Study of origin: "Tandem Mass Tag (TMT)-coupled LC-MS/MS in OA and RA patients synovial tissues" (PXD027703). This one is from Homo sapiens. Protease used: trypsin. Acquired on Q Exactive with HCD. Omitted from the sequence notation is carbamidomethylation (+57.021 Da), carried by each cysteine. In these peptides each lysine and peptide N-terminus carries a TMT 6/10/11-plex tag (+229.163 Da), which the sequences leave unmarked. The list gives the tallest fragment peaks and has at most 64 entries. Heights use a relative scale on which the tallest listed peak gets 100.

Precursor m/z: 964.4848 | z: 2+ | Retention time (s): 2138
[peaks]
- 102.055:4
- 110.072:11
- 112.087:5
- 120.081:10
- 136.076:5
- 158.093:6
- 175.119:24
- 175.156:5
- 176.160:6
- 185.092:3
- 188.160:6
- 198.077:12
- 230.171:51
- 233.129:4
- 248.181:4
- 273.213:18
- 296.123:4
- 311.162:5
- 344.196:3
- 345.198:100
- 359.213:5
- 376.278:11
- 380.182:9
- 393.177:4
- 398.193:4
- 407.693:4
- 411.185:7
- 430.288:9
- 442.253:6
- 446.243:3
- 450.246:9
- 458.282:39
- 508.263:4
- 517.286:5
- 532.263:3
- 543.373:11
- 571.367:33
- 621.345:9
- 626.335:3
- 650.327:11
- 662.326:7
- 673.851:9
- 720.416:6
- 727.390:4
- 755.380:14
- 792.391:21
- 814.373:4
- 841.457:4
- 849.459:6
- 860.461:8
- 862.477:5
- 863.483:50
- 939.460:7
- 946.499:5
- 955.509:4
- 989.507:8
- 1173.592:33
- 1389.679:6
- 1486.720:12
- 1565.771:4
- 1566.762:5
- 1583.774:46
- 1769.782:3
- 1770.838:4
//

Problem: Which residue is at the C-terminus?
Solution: R (arginine).

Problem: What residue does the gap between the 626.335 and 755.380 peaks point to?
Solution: The residue mass of glutamate (E) is 129.043, which matches the gap of 129.045.

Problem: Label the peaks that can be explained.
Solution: [(175.119, "y1 +R"), (450.246, "y3 +FQ"), (650.327, "y5 +AE"), (989.507, "y8 +PLE"), (1173.592, "y10 +PS"), (1389.679, "y12 +SE"), (1486.720, "y13 +P"), (1583.774, "y14 +P"), (792.391, "y14^2"), (345.198, "b1 +D"), (442.253, "b2 +P"), (626.335, "b4 +PS"), (755.380, "b5 +E"), (939.460, "b7 +PS"), (158.093, "y1-NH3"), (1565.771, "y14-H2O"), (185.092, "PS internal"), (411.185, "PPSE internal"), (102.055, "imm. E"), (112.087, "imm. R-NH3"), (120.081, "imm. F"), (230.171, "tag ion"), (1566.762, "y14-H2O isotope")]

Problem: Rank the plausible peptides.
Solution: {"DPPSEPSPLEAEFQR": 0.99}

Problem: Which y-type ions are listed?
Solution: y1, y3, y5, y8, y10, y12, y13 and y14.

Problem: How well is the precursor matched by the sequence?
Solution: That is an error of +1.3 ppm, since the calculated m/z is 964.4836.